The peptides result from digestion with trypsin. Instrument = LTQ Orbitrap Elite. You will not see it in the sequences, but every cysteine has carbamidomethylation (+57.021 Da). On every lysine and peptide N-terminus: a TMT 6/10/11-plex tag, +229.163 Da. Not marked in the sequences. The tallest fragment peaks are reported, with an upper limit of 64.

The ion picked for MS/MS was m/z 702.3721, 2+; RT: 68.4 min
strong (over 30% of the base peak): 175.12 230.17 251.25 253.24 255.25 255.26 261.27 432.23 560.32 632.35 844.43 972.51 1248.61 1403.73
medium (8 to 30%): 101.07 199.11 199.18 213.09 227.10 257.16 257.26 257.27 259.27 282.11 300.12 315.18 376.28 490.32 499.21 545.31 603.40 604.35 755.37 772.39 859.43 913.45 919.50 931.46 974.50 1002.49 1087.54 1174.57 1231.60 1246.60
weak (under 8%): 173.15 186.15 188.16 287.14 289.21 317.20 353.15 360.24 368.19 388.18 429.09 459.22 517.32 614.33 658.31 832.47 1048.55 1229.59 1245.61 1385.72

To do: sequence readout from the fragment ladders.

The precursor has m/z 702.3721 and charge 2+, which gives a neutral mass of 1402.730 Da.

The y ions, taken from the C-terminus, build up from water plus a proton (19.018):
y1 175.12: +156.10 = R
y? 560.32: +385.20 = residues left unassigned
y? 772.39: +212.07 = a gap that could be D + P
y? 859.43: +87.04 = S
y? 972.51: +113.08 = L/I
y? 1087.54: +115.03 = D
Remainder from the last y ion to MH+: 316.20 = S with the terminal +229.16

b ions in order from the N-terminus, measured from a proton (1.007):
b1 317.20: +316.19 = S with the terminal +229.16
b2 432.23: +115.03 = D
b3 545.31: +113.08 = L/I
b4 632.35: +87.04 = S
b6 844.43: +212.08 = a gap that could be D + P
b7 931.46: +87.03 = S
b8 1002.49: +71.03 = A
Delta (MH+ - H2O - last b): 383.24 = residues left unassigned

Across the two ladders, b 1002.49 to the complement of y 175.12: 227.13 = a gap that could be A + R, or L/I + N, or Q + V

Sequence with mass gaps: SDLS<212.08>SA<227.13>R. L is written for L/I.

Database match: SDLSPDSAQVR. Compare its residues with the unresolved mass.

212.08 Da is PD, whose residues add up to 212.080.
227.13 Da is QV, whose residues add up to 227.127.
Its calculated mass is 1402.726 Da, and the precursor gives 1402.730.

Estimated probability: 0.99
Ions assigned: immonium Q (101.07); y1 (175.12); tag ion (230.17); y2-NH3 (257.16); internal-SPD-H2O (282.11); internal-SAQ (287.14); a1 (289.21); internal-SPD (300.12); b1 (317.20); b2 (432.23); internal-PDSAQ (499.21); a3 (517.32); b3 (545.31); y5 (560.32); a4 (604.35); b4-H2O (614.33); b4 (632.35); y6-NH3 (658.31); y7-NH3 (755.37); y7 (772.39); b6 (844.43); y8 (859.43); b7-H2O (913.45); b7 (931.46); y9 (972.51); a8 (974.50); b8 (1002.49); y10 (1087.54); precursor (1403.73)